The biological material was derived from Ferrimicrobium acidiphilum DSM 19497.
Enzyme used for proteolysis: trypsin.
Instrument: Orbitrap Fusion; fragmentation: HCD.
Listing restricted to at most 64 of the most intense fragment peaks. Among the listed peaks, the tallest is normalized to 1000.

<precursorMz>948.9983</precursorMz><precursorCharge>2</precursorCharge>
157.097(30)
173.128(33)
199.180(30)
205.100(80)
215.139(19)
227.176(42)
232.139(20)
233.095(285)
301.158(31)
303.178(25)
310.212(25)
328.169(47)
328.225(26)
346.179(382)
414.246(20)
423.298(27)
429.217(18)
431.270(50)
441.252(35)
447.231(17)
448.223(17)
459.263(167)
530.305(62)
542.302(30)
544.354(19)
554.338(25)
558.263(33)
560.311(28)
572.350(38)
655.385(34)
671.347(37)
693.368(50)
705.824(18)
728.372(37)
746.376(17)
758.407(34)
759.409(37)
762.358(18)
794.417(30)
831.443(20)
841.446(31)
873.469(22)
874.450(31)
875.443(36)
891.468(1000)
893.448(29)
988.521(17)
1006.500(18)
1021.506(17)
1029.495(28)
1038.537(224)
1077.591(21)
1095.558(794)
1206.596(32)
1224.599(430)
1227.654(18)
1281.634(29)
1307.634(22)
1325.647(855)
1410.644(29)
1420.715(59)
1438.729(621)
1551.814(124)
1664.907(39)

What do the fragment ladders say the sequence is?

Given a precursor m/z of 948.9983 and a charge of 2+, the neutral mass equals 1895.982 Da.

y ladder, read from the C-terminal end, beginning with water plus a proton (19.018):
y2 232.139: +213.121 = tentatively G + R, or N + V, order unknown
y3 303.178: +71.039 = A
y 530.305: +227.127 = tentatively A + R, or L/I + N, or Q + V, order unknown
y 693.368: +163.063 = Y
y 794.417: +101.049 = T
y 891.468: +97.051 = P
y 1038.537: +147.069 = F
y 1095.558: +57.021 = G
y 1224.599: +129.041 = E
y 1325.647: +101.048 = T
y 1438.729: +113.082 = L/I
y 1551.814: +113.085 = L/I
y 1664.907: +113.093 = L/I
Subtract the last y ion from the whole peptide (MH+): 232.08 = tentatively M + T, order unknown

The b ladder begins at 1.007 (a proton) and is read from the N-terminus:
b2 233.095: +232.088 = tentatively M + T, order unknown
b3 346.179: +113.084 = L/I
b4 459.263: +113.084 = L/I
b5 572.350: +113.087 = L/I

From these steps alone: [232.088]LLLTEGFPTY[227.127]A[213.121]. L is written for L/I.

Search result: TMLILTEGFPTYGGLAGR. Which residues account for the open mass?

232.088 = TM (calculated 232.088)
227.127 = GGL (calculated 227.127)
213.121 = GR (calculated 213.123)
The whole peptide comes to 1895.982 Da, against 1895.982 measured.

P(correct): 99%
Fragment assignments: 199.180 int LI-CO; 205.100 a2; 215.139 int LT; 227.176 int LI; 232.139 y2; 233.095 b2; 303.178 y3; 310.212 int ILT-H2O; 328.169 b3-H2O; 328.225 int ILT; 346.179 b3; 431.270 a4; 441.252 b4-H2O; 459.263 b4; 530.305 y6; 544.354 a5; 554.338 b5-H2O; 572.350 b5; 655.385 b6-H2O; 693.368 y7; 794.417 y8; 841.446 b8-H2O; 891.468 y9; 988.521 b9-H2O; 1021.506 y10-NH3; 1038.537 y10; 1095.558 y11; 1206.596 y12-H2O; 1224.599 y12; 1307.634 y13-H2O; 1325.647 y13; 1420.715 y14-H2O; 1438.729 y14; 1551.814 y15; 1664.907 y16